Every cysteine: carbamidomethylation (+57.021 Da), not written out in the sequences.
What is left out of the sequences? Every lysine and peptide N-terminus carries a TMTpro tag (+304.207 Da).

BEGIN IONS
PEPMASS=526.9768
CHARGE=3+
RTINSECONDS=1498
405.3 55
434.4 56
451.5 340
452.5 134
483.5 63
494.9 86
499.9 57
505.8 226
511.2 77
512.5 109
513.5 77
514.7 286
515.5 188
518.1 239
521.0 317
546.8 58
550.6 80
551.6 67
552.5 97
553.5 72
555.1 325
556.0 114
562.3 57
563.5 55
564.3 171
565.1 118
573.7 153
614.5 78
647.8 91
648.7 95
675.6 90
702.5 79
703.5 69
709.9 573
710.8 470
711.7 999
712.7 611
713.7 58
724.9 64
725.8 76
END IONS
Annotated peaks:
* 451.5 = y1
* 452.5 = y1 isotope
* 521.0 = precursor-H2O+++
* 562.3 = a2
* 573.7 = y6++
* 614.5 = y2
Assignment: EREFVYK, strong, 95%
Modifications: only the fixed ones | Theoretical neutral mass: 1577.9063 Da | Mass error: +1.5 ppm | Share of listed intensity explained: 15% | Bonds covered: 3 of 6 | Protein: Ferry endosomal RAB5 effector complex subunit 3 (FERRY3, Q9NQ89) | Location: 12-18 | Order not shown by the fragments: R2-V5

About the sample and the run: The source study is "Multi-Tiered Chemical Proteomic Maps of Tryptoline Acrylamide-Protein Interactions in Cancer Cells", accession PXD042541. Organism(s): Homo sapiens. The sample: strain: Ramos; material: cells. The digesting enzyme was trypsin. Which fragmentation method? CID. MS2 resolution: low (0.5 m/z tolerance).